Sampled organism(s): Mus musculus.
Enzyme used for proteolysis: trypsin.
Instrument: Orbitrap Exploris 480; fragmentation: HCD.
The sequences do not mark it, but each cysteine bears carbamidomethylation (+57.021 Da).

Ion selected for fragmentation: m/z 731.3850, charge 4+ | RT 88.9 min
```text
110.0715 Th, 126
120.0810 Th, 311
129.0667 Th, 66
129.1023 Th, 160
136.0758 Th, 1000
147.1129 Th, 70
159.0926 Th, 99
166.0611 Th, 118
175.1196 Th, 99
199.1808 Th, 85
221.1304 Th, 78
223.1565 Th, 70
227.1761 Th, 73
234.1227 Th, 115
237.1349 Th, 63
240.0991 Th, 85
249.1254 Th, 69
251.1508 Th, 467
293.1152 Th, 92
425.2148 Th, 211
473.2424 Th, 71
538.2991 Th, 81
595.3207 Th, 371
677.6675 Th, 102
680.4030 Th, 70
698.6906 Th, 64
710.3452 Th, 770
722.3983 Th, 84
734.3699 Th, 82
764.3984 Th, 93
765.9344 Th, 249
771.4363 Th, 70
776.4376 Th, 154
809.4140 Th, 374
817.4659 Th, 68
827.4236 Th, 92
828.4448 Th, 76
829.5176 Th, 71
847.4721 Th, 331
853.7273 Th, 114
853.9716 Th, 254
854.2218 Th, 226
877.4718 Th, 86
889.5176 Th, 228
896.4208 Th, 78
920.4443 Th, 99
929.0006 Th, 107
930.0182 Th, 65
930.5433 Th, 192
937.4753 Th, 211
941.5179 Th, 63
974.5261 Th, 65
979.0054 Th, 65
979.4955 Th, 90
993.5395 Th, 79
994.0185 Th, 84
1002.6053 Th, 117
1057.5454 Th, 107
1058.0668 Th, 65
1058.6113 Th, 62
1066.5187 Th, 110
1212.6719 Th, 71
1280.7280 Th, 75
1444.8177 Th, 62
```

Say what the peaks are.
{"110.0715": "immonium H", "120.0810": "immonium F", "136.0758": "immonium Y", "175.1196": "y1+", "199.1808": "int(II-CO)", "223.1565": "a2+", "227.1761": "int(II)", "251.1508": "b2+", "293.1152": "int(YE)", "425.2148": "y3+", "473.2424": "int(PFLD)", "538.2991": "y4+", "595.3207": "y5+", "710.3452": "y6+", "765.9344": "b14++", "809.4140": "y7+", "817.4659": "b8+", "847.4721": "b15++", "920.4443": "y8-NH3+", "929.0006": "b16++", "930.5433": "b9+", "937.4753": "y8+", "1057.5454": "b18++", "1066.5187": "y9+"}

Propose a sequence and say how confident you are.
1. LHPGIIDAIKPFLDYYEQVDGISYR, 99%

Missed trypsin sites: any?
Missed sites: 0.

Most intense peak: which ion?
The signal at m/z 136.0758 is annotated immonium Y: the immonium ion of tyrosine.

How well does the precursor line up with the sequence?
The computed m/z is 731.3814; the error is therefore +5.0 ppm.